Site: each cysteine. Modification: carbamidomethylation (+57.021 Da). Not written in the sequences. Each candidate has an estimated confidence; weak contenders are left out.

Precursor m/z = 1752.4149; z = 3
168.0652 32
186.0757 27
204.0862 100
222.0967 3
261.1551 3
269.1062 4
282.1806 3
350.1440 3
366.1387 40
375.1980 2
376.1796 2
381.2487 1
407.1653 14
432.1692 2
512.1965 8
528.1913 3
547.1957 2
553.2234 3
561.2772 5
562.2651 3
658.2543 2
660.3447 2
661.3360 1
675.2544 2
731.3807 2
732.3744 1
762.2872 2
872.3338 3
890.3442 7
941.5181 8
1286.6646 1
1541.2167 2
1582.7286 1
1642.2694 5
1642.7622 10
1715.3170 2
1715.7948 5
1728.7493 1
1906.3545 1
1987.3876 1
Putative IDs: unassigned

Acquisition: The enzyme used for digestion was trypsin. Precursors were fragmented using HCD.